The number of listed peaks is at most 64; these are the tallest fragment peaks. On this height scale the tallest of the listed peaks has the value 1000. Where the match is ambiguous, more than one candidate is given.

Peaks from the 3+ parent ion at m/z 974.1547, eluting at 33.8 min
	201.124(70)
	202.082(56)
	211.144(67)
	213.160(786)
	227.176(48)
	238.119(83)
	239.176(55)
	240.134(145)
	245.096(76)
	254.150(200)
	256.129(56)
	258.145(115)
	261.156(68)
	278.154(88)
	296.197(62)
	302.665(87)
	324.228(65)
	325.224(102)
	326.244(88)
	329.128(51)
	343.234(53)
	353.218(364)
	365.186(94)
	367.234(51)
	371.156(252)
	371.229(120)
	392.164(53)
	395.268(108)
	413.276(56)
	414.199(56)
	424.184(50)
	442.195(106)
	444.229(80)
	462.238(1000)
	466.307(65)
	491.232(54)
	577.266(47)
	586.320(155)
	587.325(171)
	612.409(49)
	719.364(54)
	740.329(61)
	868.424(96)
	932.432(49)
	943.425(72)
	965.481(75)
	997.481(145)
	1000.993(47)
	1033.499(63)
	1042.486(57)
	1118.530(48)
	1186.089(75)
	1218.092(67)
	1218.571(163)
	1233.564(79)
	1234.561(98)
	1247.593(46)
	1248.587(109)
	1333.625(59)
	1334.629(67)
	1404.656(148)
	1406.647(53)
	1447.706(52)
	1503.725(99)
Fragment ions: 278.154 [y2 +MK] | 365.186 [y3 +S] | 462.238 [y4 +P] | 577.266 [y5 +D] | 740.329 [y6 +Y] | 868.424 [y7 +K] | 1404.656 [y12] | 1503.725 [y13 +V] | 213.160 [b2 +VI] | 326.244 [b3 +I] | 413.276 [b4 +S] | 444.229 [y4-H2O] | 395.268 [b4-H2O] | 466.307 [b5-H2O] | 201.124 [internal IS] | 227.176 [internal II] | 238.119 [internal SAP-H2O] | 240.134 [internal EK-H2O] | 245.096 [internal PM(+15.99)] | 256.129 [internal SAP] | 258.145 [internal EK] | 371.156 [internal PSAD] | 392.164 [internal PM(+15.99)F] | 442.195 [internal PSADA] | 491.232 [internal PM(+15.99)FV]
Putative peptide: VIISAPSADAPM(+15.99)FVVGVNHEKYDPSMK picked at isotope +2 (confident, 99%)
Formula: C130H204N32O40S2
Bond coverage: 11 of 26
Protein: Glyceraldehyde-3-phosphate dehydrogenase (EmuJ_000254600, A0A087W2E9)
Protein's organism: Echinococcus multilocularis
Neutral mass: 2919.442 Da (M+2 peak)
Order taken from the database: V1-I2, A5-V14, G16-E20, M26-K27

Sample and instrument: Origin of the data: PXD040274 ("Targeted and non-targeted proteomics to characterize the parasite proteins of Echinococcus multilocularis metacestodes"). The biological material was derived from Echinococcus multilocularis. Conditions of this sample: material: metacestode vesicle tissue; method: nanoLC C18, Q Exactive, data-dependent label-free. Proteins were proteolysed with trypsin. Dissociation method: HCD.